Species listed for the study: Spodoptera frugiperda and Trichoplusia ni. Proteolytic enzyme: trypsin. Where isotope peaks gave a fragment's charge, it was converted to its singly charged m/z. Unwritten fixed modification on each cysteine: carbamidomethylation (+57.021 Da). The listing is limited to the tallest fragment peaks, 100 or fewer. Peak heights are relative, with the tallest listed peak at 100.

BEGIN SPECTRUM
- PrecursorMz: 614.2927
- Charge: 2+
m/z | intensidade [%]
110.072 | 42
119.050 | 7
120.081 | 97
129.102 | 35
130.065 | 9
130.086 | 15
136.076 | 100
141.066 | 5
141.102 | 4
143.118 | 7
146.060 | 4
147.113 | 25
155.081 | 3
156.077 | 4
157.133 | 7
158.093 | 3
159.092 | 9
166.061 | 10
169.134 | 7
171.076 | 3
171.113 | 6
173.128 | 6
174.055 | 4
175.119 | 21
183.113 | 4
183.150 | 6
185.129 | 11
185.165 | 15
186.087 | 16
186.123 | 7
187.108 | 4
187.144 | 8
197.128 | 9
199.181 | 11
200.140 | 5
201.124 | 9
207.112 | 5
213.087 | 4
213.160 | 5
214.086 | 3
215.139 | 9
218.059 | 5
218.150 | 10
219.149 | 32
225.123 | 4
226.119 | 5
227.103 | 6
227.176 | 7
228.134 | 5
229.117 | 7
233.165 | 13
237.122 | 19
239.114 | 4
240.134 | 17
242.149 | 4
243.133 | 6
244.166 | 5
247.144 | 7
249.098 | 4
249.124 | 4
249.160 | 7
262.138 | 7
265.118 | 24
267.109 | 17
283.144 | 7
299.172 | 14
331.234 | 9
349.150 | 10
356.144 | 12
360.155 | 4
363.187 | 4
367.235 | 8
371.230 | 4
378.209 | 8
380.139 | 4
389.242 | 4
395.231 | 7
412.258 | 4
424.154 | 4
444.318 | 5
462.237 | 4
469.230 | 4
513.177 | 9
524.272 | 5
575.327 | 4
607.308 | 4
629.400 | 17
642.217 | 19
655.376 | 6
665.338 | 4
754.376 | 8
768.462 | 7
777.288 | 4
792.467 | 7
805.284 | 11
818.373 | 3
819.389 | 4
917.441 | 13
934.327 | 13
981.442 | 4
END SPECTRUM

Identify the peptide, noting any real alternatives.
VFYFM(+15.99)EFTK 98%

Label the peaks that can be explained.
147.11 [y1], 395.23 [y3], 524.27 [y4], 818.37 [y6], 981.44 [y7], 247.14 [b2], 129.10 [y1-H2O], 130.09 [y1-NH3], 607.31 [y5-CH4SO], 754.38 [y6-CH4SO], 917.44 [y7-CH4SO], 219.15 [a2], 424.15 [int FM(+15.99)E], 120.08 [F immonium], 136.08 [Y immonium]